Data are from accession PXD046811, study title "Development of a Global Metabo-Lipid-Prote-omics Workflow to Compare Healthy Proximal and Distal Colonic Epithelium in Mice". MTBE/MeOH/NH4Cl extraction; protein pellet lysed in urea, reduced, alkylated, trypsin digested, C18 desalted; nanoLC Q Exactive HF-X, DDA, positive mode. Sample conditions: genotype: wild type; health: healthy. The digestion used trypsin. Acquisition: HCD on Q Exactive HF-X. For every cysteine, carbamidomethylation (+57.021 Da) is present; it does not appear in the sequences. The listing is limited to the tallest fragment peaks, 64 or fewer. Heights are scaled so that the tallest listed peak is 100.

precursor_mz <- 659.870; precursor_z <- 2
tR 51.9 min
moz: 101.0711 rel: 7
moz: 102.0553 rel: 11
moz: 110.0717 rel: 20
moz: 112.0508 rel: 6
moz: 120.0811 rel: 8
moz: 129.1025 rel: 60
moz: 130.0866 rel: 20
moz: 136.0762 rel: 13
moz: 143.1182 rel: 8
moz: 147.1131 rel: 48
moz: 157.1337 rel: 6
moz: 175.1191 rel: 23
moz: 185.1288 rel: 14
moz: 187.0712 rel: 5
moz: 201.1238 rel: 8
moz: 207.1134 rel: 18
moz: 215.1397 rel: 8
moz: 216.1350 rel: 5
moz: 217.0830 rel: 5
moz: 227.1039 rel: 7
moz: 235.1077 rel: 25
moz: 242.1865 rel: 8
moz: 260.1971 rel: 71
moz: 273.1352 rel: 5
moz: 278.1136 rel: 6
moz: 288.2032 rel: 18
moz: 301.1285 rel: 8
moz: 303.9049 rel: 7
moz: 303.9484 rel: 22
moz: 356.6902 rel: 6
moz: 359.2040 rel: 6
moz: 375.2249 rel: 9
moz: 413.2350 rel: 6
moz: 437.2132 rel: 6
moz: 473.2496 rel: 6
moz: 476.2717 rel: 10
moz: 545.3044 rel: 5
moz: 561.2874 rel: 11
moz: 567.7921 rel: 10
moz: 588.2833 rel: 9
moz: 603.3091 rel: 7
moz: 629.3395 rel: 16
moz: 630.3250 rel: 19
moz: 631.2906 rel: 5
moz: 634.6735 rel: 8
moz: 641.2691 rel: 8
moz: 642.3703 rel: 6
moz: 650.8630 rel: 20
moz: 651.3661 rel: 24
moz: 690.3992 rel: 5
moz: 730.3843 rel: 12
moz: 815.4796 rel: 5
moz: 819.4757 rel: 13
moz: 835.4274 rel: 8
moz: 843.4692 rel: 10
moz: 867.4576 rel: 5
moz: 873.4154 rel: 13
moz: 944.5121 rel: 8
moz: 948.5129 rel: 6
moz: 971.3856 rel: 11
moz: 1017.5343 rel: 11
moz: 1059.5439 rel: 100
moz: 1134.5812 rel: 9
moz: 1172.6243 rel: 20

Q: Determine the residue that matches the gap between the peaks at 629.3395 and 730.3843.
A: The peaks are 101.0448 apart, matching threonine (T) with residue mass 101.0477.

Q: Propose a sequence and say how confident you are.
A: RSTQGVTLTDLK
Confidence in the match: near certain

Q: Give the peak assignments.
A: 101.07 (immonium Q), 129.10 (y1-H2O), 130.09 (y1-NH3), 147.11 (y1), 201.12 (internal VT), 215.14 (internal TL), 217.08 (internal TD), 242.19 (y2-H2O), 260.20 (y2), 356.69 (b7-H2O^2), 375.22 (y3), 413.24 (b8-H2O^2), 473.25 (b4), 476.27 (y4), 629.34 (b6), 650.86 (parent-H2O^2), 651.37 (parent-H2O^2 iso1), 690.40 (y6), 730.38 (b7), 815.48 (a8), 843.47 (b8), 944.51 (b9), 1059.54 (b10), 1172.62 (b11)

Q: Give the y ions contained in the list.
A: y1, y2, y3, y4 and y6.

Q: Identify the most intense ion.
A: For m/z 1059.5439, the assignment is b10: the first 10 residues (RSTQGVTLTD), charge 1+.